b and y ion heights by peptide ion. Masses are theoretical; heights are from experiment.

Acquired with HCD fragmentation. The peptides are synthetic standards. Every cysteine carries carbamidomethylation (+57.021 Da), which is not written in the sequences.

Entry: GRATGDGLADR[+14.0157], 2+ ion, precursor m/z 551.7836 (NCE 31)
[545.304] 100 = y5
[558.263] 93 = b6
[189.135] 88 = y1
[914.433] 86 = b10
[889.437] 42 = y9
[717.353] 25 = y7
[818.400] 21 = y8
[214.130] 14 = b2
[728.369] 13 = b8
[799.406] 12 = b9
[660.331] 8 = y6
[615.284] 7 = b7
[285.167] 4 = b3
[375.199] 2 = y3
[443.236] 2 = b5
[523.273] 2 = y10++

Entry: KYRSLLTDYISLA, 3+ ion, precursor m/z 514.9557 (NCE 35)
[570.806] 100 = b9++
[489.274] 64 = b8++
[203.139] 33 = y2
[627.348] 22 = b10++
[670.864] 21 = b11++
[977.541] 16 = b8
[1140.605] 12 = b9
[761.467] 7 = b6
[648.383] 6 = b5
[431.761] 5 = b7++
[290.171] 4 = y3
[381.237] 3 = b6++
[862.515] 3 = b7
[448.267] 2 = b3
[535.299] 1 = b4
[727.406] 1 = b12++

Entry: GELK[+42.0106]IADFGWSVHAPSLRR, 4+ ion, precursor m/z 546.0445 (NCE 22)
[571.306] 100 = y15+++
[533.611] 79 = y14+++
[628.008] 78 = y16+++
[665.702] 47 = y17+++
[799.913] 33 = y14++
[470.261] 31 = b4
[633.347] 31 = y11++
[764.394] 31 = y13++
[471.590] 27 = y12+++
[511.796] 25 = y9++
[187.071] 19 = b2
[509.932] 16 = y13+++
[300.155] 15 = b3
[583.345] 15 = b5
[604.836] 13 = y10++
[706.881] 13 = y12++
[856.455] 10 = y15++
[769.409] 8 = b7
[468.280] 7 = y8++
[418.746] 4 = y7++
[422.567] 4 = y11+++
[973.499] 2 = b9

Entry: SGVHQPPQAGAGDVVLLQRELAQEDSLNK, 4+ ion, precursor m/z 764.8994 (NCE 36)
[509.247] 100 = b5
[261.156] 60 = y2
[606.299] 47 = b6
[461.272] 37 = y4
[416.209] 30 = b8++
[352.180] 29 = b7++
[244.129] 26 = b3
[831.411] 26 = b8
[828.949] 24 = y14++
[878.484] 23 = y15++
[381.188] 22 = b4
[147.113] 20 = y1
[480.238] 18 = b10++
[303.653] 16 = b6++
[451.728] 16 = b9++
[576.299] 16 = y5
[772.407] 14 = y13++
[904.437] 14 = y8
[1014.042] 14 = y18++
[374.240] 13 = y3
[705.341] 12 = y6
[902.448] 12 = b9
[833.400] 11 = y7
[703.352] 10 = b7
[715.865] 9 = y12++
[928.018] 9 = y16++
[959.469] 9 = b10
[1078.071] 9 = y20++
[601.781] 8 = b13++
[1202.555] 8 = b13
[1113.590] 7 = y21++
[515.757] 6 = b11++
[417.204] 5 = y7++
[985.531] 5 = y17++
[1017.521] 5 = y9
[1049.561] 5 = y19++
[544.268] 4 = b12++
[651.836] 4 = y11++
[1030.506] 4 = b11
[1302.665] 4 = y11
[1656.891] 4 = y14
[145.061] 3 = b2
[651.315] 3 = b14++
[1398.717] 3 = b27++
[1430.723] 3 = y12
[255.127] 2 = b5++
[452.722] 2 = y8++
[785.415] 2 = y22+++
[1020.535] 2 = b20++
[1146.564] 2 = y10
[1177.619] 2 = y22++
[1301.623] 2 = b14
[1755.960] 2 = y15

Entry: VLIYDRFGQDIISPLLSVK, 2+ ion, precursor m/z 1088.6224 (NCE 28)
[656.434] 100 = y6
[786.959] 82 = y14++
[1433.779] 82 = b12
[743.466] 75 = y7
[333.213] 70 = y3
[1207.611] 68 = b10
[969.634] 62 = y9
[1520.811] 57 = b13
[446.297] 35 = y4
[865.977] 31 = b15++
[246.181] 28 = y2
[147.113] 26 = y1
[1320.695] 25 = b11
[760.909] 23 = b13++
[856.550] 20 = y8
[922.519] 17 = b16++
[660.851] 15 = b11++
[809.435] 15 = b14++
[907.504] 15 = b7
[213.160] 14 = b2
[604.309] 13 = b10++
[1092.584] 13 = b9
[760.435] 11 = b6
[966.035] 11 = b17++
[982.546] 11 = y17++
[326.244] 10 = b3
[1269.741] 10 = y12
[926.004] 9 = y16++
[1730.948] 9 = b15
[717.393] 8 = b12++
[1084.661] 8 = y10
[1844.032] 5 = b16

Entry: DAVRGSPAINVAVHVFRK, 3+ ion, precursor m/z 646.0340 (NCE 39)
[754.384] 100 = b8
[147.113] 51 = y1
[981.511] 48 = b10
[686.410] 41 = y5
[856.515] 35 = y7
[867.468] 34 = b9
[785.478] 26 = y6
[549.351] 23 = y4
[343.708] 20 = y5++
[586.294] 17 = b6
[450.282] 16 = y3
[1069.626] 14 = y9
[955.584] 10 = y8
[377.696] 9 = b8++
[434.238] 9 = b9++
[540.793] 9 = b11++
[187.071] 8 = b2
[1080.580] 8 = b11
[491.259] 7 = b10++
[286.140] 6 = b3
[342.177] 6 = b7++
[293.651] 4 = b6++
[535.317] 4 = y9++
[1151.617] 4 = b12

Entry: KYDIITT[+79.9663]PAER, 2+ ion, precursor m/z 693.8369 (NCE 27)
[472.251] 100 = y4
[867.397] 47 = y7
[754.313] 36 = y6
[1095.508] 35 = y9
[633.361] 27 = b5
[407.193] 25 = b3
[520.277] 25 = b4
[1258.572] 25 = y10
[980.481] 22 = y8
[292.166] 16 = b2
[175.119] 13 = y1
[734.408] 10 = b6
[653.265] 8 = y5
[304.162] 6 = y2
[1212.555] 4 = b10

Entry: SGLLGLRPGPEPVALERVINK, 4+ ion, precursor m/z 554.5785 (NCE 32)
[615.695] 100 = y17+++
[653.390] 72 = y18+++
[258.145] 39 = b3
[569.851] 16 = y10++
[942.573] 12 = y8
[261.156] 9 = y2
[596.688] 8 = y16+++
[147.113] 7 = y1
[871.536] 6 = y7
[145.061] 5 = b2
[471.790] 5 = y8++
[691.084] 5 = y19+++
[710.092] 5 = y20+++
[758.452] 5 = y6
[759.936] 5 = y14++
[371.229] 3 = b4
[558.993] 3 = y15+++
[923.039] 3 = y17++
[1138.694] 3 = y10
[436.272] 2 = y7++
[629.409] 2 = y5
[851.510] 2 = b9
[1041.641] 2 = y9
[315.208] 1 = y5++
[374.240] 1 = y3
[506.959] 1 = y14+++

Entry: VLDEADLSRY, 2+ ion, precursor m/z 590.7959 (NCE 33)
[968.432] 100 = y8
[724.362] 28 = y6
[853.405] 25 = y7
[538.298] 19 = y4
[653.325] 19 = y5
[1081.516] 17 = y9
[213.160] 16 = b2
[328.187] 8 = b3
[425.214] 7 = y3
[338.182] 2 = y2
[182.081] 1 = y1
[457.229] 1 = b4